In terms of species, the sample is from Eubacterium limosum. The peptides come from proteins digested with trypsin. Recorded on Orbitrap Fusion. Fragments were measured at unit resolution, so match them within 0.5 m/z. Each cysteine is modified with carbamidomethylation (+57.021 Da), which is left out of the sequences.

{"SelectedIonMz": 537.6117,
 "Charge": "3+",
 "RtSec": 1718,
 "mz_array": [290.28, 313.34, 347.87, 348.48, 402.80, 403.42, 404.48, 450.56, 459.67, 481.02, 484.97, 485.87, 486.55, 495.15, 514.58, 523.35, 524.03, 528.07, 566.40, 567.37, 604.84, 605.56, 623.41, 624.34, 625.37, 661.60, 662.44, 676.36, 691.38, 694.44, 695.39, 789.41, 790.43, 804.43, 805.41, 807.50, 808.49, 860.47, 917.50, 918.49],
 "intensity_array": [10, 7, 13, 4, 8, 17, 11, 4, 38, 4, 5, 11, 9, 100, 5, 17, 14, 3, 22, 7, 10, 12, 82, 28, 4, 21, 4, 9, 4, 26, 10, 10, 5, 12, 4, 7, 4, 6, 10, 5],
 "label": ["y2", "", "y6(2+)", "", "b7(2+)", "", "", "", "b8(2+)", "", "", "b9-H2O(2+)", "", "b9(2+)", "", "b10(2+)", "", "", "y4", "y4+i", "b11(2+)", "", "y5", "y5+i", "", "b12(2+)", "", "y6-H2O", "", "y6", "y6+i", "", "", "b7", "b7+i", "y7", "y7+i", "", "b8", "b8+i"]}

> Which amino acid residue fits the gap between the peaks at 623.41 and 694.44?
Spacing 71.03 -> alanine (A), residue mass 71.04.

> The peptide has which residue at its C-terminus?
It is arginine (R).

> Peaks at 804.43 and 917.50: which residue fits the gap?
For a gap of 113.07, the match is leucine or isoleucine (L/I), with residue mass 113.08.

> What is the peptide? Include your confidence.
* KTDSQMLIAGYLDR, probability 99%

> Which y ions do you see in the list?
y2, y4, y5, y6 and y7.